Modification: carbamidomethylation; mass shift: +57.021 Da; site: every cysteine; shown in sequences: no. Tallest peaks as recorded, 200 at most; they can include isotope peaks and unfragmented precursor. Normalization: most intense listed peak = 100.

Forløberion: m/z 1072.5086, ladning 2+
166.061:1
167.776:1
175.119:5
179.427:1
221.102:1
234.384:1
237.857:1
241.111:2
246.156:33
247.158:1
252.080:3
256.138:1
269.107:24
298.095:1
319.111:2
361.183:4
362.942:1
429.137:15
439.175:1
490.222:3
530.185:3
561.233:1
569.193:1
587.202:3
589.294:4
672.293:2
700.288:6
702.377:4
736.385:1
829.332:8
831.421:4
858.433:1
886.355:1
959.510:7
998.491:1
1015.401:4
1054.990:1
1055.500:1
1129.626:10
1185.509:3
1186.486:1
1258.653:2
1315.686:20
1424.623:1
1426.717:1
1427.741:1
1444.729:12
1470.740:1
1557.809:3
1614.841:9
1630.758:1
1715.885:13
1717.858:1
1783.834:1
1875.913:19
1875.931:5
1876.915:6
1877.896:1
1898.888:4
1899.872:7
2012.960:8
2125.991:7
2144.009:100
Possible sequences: {"MHCTGLEGEGIKEIVEDAR": 0.99}
Modified residues: only the fixed ones | Elemental formula: C88H146N26O32S2 | Error: -0.5 ppm | Bonds covered: 17 of 18 | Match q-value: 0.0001 | Protein match: Ferritin, Dps family protein (dps3, A0A060HM71) | Protein's organism: Nitrososphaera viennensis | Observed mass: 2143.003 Da | Residues whose order the peaks leave open: G10-I11
What each peak is:
2144.009	precursor
246.156	y2
269.107	b2
1315.686	y12
1875.913	y17
429.137	b3
1715.885	y16
1444.729	y13
1129.626	y10
1614.841	y15
829.332	b7
2012.960	y18
959.510	y8
700.288	b6
1876.915	y17 13C
175.119	y1
1015.401	b9
702.377	y6
589.294	y5
361.183	y3
831.421	y7
1557.809	y14
587.202	b5
530.185	b4
1185.509	b11
490.222	y4
241.111	a2
672.293	a6
1258.653	y11
886.355	b8
247.158	y2 13C
298.095	int HC
1783.834	b16
1424.623	b13-H2O
1426.717	y13-H2O
569.193	b5-H2O

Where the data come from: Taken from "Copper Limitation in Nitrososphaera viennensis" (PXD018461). This sample is of Nitrososphaera viennensis EN76 origin. Experimental condition: strain: EN76; material: cells; treatment: copper limitation (TETA chelator); time: 13 days; extract: TRIzol protein extract. For digestion, trypsin was used. Instrument | Q Exactive Plus. Peaks come from MaxQuant's processed lists, in which most multiply charged fragments are given as 1+.